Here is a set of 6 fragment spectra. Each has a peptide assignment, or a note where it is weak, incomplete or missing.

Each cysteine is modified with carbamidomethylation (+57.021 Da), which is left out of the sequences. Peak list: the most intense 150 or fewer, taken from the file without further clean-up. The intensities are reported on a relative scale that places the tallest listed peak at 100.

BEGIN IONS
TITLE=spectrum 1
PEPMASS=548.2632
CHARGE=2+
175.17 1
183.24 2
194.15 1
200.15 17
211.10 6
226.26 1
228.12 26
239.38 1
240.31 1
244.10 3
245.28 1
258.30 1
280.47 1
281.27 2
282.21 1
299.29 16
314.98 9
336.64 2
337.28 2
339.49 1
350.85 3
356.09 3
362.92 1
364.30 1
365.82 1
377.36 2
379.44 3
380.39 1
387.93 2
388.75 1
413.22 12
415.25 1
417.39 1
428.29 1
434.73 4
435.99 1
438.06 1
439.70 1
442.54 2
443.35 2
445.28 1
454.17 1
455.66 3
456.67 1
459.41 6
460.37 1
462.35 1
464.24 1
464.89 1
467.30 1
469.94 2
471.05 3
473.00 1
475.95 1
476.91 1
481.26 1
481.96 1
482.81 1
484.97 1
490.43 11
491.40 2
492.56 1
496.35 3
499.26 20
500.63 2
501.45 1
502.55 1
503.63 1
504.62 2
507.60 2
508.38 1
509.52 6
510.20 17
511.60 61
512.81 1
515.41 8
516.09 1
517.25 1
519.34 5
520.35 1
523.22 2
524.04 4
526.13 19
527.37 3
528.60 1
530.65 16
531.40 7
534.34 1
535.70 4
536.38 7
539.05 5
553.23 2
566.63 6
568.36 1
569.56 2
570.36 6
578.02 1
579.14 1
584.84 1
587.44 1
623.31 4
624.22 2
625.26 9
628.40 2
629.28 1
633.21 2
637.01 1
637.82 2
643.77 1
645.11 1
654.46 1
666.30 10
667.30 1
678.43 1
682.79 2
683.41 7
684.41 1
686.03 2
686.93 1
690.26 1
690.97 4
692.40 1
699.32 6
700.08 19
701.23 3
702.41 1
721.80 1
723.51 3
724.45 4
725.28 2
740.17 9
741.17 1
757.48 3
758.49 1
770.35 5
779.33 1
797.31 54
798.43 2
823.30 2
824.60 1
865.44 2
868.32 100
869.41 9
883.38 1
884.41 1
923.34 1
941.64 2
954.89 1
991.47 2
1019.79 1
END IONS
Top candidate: NLAGDVIGT(ph)R
ID confidence: secure
Calculated monoisotopic mass: 1094.5121 Da
Order taken from the database: N1-L2, G4-D5, G8-R10
Identified fragments: y(3) 413.22, y(4) 526.13, y(5) 625.26, y(7) 797.31, y(8) 868.32, y(8)++ 434.73, b(2) 228.12, b(3) 299.29, b(5) 471.05, b(6) 570.36, b(7) 683.41, y(3)-H3PO4 314.98, y(7)-H3PO4 699.32, y(8)-H3PO4 770.35, b(2)-NH3 211.10, b(6)-NH3 553.23, b(7)-NH3 666.30, a(2) 200.15, y(6) or b(8) 740.17, parent-H3PO4++ 499.26, b(7)-NH3 iso1 667.30, b(7) iso1 684.41, y(7) iso1 798.43, y(8) iso1 869.41

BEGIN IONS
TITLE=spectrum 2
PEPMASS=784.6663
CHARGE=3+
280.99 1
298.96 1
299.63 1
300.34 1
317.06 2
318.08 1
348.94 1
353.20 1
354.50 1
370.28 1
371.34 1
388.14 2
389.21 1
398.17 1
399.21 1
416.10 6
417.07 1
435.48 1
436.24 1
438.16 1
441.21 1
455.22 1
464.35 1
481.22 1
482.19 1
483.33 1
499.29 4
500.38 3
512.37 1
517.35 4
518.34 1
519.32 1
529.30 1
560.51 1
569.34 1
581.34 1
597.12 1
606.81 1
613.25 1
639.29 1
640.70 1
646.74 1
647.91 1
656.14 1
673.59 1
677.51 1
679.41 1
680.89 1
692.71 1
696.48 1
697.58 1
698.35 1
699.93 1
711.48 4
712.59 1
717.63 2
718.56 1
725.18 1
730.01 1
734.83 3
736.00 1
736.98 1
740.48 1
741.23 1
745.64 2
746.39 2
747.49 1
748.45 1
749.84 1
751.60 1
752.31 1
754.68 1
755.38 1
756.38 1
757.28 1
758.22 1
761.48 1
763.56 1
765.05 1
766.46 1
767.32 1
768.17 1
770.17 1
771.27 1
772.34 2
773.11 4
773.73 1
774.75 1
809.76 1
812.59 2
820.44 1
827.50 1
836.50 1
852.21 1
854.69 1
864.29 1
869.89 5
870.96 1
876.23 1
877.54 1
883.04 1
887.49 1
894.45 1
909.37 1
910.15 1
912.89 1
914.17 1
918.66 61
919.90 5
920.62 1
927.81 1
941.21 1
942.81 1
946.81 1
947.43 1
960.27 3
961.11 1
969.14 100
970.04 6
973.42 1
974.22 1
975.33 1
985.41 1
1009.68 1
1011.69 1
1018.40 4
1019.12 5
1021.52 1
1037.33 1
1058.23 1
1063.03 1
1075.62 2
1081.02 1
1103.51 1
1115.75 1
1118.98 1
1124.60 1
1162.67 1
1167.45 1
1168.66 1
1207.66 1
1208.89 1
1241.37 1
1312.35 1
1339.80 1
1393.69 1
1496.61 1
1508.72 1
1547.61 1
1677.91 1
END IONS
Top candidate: DSNVTPDDDVSGMRS(ph)PSAFFK
ID confidence: favoured
Alternatives: DSNVTPDDDVSGMRSPS(ph)AFFK, outside chance; DSNVTPDDDVS(ph)GMRSPSAFFK, outside chance
Identified fragments (top candidate): y(16)++ 918.66, y(17)++ 969.14, y(18)++ 1018.40, y(19)++ 1075.62, y(19)+++ 717.63, b(3) 317.06, b(4) 416.10, b(5) 517.35, b(5)-H2O 499.29, b(4) iso1 417.07, b(5) iso1 518.34

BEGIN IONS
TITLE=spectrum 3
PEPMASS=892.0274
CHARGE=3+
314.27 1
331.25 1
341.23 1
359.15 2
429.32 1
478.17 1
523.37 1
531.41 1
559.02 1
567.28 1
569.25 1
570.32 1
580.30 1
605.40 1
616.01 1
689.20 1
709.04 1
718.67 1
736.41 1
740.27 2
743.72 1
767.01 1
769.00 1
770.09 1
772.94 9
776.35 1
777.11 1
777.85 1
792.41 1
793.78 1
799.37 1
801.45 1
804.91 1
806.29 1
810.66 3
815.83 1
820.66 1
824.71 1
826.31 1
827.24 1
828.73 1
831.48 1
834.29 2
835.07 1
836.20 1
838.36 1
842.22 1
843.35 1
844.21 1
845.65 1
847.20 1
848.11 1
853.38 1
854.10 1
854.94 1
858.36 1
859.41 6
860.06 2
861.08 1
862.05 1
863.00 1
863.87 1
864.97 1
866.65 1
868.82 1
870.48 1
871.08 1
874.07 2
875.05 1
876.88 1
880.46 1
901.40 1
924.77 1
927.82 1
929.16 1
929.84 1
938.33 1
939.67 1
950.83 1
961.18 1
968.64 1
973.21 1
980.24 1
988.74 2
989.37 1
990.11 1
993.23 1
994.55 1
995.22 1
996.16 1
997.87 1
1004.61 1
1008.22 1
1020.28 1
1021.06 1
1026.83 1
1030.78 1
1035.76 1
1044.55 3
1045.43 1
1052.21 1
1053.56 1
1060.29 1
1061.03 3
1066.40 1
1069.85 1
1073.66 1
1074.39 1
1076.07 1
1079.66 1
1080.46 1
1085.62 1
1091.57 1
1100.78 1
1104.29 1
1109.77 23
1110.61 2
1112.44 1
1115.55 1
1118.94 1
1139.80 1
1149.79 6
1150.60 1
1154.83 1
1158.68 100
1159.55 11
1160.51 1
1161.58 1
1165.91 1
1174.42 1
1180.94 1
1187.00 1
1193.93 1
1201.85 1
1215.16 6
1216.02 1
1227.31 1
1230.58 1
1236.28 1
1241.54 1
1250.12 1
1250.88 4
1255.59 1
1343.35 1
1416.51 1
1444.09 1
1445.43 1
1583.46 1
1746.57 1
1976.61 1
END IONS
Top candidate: SSALPIETEYS(ph)GEAGEEKSES(ph)EGK
ID confidence: outside chance
Alternatives: SSALPIETEYS(ph)GEAGEEKS(ph)ESEGK, outside chance; SSALPIETEYSGEAGEEKS(ph)ES(ph)EGK, outside chance; SSALPIET(ph)EYSGEAGEEKSES(ph)EGK, outside chance
Identified fragments (top candidate): y(20)++ 1158.68, y(20)+++ 772.94, y(21)++ 1215.16, y(21)+++ 810.66, y(22)++ 1250.88, b(4) 359.15, y(18)-H2O++ 1044.55, y(19)-H3PO4++ 1061.03, y(19)++ or y(20)-H3PO4++ 1109.77, parent-H3PO4+++ 859.41

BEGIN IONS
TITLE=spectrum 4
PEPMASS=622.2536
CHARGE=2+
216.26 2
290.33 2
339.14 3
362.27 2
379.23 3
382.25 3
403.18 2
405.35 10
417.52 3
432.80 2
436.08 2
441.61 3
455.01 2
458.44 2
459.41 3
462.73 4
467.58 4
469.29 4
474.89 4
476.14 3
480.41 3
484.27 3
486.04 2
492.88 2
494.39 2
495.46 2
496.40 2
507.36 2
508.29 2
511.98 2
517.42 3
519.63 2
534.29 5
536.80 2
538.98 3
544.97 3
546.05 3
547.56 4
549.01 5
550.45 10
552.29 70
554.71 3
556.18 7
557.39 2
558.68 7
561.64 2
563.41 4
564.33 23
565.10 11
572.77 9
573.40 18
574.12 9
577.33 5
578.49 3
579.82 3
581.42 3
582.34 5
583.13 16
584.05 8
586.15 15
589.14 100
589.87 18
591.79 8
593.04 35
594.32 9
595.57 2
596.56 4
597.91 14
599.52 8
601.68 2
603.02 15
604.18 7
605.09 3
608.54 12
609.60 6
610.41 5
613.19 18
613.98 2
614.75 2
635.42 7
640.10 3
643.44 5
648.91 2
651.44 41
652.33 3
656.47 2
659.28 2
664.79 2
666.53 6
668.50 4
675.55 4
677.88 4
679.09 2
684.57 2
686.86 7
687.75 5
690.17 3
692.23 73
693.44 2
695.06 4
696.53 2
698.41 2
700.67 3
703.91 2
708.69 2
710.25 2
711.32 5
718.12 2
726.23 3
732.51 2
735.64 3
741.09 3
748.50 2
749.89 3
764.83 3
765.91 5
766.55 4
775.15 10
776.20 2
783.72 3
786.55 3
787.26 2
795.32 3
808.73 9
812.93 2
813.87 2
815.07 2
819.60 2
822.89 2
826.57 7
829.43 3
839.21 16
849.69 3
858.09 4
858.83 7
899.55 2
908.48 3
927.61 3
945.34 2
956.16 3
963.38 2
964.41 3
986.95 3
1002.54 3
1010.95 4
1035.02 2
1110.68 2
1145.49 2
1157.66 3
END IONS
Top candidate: (pyro)-QGS(ph)SGIVFDDR
ID confidence: favoured
Alternatives: (pyro)-QGSS(ph)GIVFDDR, outside chance
Identified fragments (top candidate): y(3) 405.35, y(4) 552.29, y(5) 651.44, y(8) 908.48, b(6) 593.04, b(7) 692.23, b(8) 839.21, b(5)-H3PO4 382.25, b(7)-H3PO4 594.32, parent-H3PO4++ 573.40, parent-H2O++ 613.19, y(5) iso1 652.33

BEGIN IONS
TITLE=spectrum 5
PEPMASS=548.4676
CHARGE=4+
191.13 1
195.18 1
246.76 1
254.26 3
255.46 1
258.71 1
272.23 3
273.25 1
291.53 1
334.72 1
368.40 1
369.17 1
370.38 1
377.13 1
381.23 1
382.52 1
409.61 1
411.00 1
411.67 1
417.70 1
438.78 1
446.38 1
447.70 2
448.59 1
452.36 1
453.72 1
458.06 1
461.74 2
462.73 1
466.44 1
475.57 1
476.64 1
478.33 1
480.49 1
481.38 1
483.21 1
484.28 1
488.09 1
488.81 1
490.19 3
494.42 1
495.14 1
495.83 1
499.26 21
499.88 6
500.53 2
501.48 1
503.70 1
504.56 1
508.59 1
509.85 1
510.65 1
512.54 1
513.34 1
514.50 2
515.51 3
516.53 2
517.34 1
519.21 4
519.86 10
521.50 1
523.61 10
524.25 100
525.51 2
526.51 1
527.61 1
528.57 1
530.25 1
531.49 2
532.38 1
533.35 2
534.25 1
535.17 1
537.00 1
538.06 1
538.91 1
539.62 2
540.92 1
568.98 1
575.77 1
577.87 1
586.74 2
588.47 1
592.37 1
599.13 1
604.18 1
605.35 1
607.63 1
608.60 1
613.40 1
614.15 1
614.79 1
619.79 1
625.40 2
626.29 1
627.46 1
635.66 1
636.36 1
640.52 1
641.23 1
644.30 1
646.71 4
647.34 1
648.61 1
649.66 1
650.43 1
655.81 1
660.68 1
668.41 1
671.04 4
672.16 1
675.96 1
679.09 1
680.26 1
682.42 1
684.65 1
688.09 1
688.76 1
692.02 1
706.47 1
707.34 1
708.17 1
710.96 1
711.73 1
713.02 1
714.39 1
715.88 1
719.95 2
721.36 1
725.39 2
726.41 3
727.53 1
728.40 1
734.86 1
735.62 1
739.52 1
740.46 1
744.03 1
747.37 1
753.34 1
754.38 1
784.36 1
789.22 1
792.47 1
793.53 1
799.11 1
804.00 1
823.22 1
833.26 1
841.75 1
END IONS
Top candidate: RPDTES(ph)AEHS(ph)PAQDEPHK
ID confidence: uncertain
Alternatives: RPDT(ph)ESAEHS(ph)PAQDEPHK, outside chance; RPDT(ph)ES(ph)AEHSPAQDEPHK, outside chance
Identified fragments (top candidate): y(5) 625.40, b(2) 254.26, y(13)-H3PO4+++ 499.26, b(12)-H3PO4++ 671.04, parent-H3PO4++++ 524.25, y(5) iso1 626.29

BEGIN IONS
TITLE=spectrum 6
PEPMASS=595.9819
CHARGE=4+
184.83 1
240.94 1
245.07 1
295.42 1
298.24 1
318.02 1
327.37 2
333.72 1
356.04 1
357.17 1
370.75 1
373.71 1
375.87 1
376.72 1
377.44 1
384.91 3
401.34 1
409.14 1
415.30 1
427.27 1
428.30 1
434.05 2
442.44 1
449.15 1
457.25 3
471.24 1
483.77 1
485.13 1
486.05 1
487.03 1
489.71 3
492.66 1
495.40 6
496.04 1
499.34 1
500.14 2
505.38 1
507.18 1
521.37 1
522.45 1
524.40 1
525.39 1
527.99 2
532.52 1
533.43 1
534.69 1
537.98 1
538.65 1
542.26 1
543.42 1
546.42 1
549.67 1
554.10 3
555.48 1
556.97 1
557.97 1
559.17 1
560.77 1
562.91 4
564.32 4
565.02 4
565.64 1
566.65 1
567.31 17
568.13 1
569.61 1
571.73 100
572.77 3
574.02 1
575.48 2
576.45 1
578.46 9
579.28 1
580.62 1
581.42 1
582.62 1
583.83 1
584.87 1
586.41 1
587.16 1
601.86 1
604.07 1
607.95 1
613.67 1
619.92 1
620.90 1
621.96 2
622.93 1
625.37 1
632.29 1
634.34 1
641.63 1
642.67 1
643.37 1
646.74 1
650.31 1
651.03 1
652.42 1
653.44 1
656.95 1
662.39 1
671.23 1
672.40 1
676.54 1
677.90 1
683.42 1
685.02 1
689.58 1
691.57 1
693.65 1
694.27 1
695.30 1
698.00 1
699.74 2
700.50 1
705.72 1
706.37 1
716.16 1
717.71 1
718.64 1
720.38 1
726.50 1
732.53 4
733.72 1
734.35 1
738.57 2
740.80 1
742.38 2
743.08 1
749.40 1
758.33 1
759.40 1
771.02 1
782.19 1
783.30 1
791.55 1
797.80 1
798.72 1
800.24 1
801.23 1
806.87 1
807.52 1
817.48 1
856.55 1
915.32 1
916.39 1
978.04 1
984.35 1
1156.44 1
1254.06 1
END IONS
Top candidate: APEEDEEDS(ph)GDEDDDRPPKR
ID confidence: secure
Calculated monoisotopic mass: 2379.8976 Da
Order taken from the database: A1-E7, E12-D14, R16-R20
Identified fragments: y(5)++ 327.37, y(6)++ 384.91, y(9)++ 564.32, y(10)++ 621.96, y(11)+++ 434.05, y(12)+++ 489.71, y(13)+++ 527.99, y(13)-H3PO4+++ 495.40, b(11)-H3PO4++ 578.46, parent-H3PO4++++ 571.73

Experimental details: The sample originates from Arabidopsis thaliana. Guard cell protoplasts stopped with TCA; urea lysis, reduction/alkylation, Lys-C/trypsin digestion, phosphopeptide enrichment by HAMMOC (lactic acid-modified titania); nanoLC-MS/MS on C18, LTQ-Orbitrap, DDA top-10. The sample was digested using trypsin. Spectra were acquired on LTQ Orbitrap. MS2 resolution: low (0.5 m/z tolerance).